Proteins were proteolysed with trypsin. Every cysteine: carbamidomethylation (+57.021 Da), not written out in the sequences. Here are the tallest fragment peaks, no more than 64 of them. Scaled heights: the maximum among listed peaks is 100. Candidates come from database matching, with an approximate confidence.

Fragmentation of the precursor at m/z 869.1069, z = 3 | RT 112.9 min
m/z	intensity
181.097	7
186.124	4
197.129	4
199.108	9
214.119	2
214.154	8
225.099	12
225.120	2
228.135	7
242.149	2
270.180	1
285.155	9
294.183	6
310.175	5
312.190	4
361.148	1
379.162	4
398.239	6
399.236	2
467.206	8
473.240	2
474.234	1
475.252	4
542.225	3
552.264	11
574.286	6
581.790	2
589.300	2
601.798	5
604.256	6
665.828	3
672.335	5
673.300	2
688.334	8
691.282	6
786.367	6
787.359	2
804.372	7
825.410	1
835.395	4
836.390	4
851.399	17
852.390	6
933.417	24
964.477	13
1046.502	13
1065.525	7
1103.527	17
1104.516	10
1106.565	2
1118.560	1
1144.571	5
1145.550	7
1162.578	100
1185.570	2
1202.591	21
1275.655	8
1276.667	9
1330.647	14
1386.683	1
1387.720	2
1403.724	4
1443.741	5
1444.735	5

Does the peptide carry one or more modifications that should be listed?
Nope.

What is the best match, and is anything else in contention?
SHNQHSIEIGVQIPTIYNTYYK (secure)

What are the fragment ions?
{"internal PT-H2O": 181.097, "internal PT": 199.108, "internal QI-CO": 214.154, "b2": 225.099, "internal VQ": 228.135, "internal QI": 242.149, "internal IGV": 270.180, "internal GVQ": 285.155, "internal IPT-H2O": 294.183, "y2": 310.175, "internal IPT": 312.190, "internal YNT-H2O": 361.148, "internal YNT": 379.162, "internal IGVQ": 398.239, "b4": 467.206, "y3": 473.240, "y7-NH3^2+": 474.234, "internal PTIY": 475.252, "internal YNTY": 542.225, "b10^2+": 552.264, "y4": 574.286, "y9^2+": 581.790, "internal PTIYN": 589.300, "b11^2+": 601.798, "b5": 604.256, "b12^2+": 665.828, "y5": 688.334, "b6": 691.282, "b7-H2O": 786.367, "b7-NH3": 787.359, "b7": 804.372, "y6": 851.399, "b8": 933.417, "y7": 964.477, "b9": 1046.502, "y8": 1065.525, "b10": 1103.527, "y9-H2O": 1144.571, "y9-NH3": 1145.550, "y9": 1162.578, "b11-NH3": 1185.570, "b11": 1202.591, "y10": 1275.655, "y10 isotope": 1276.667, "b12": 1330.647, "y11-NH3": 1386.683, "y11": 1403.724, "b13": 1443.741, "b13 isotope": 1444.735}

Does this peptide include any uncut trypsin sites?
None present.

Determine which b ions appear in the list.
b2, b4, b5, b6, b7, b8, b9, b10, b11, b12 and b13.

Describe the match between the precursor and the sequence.
Calculation gives m/z 869.1064, hence an error of +0.6 ppm.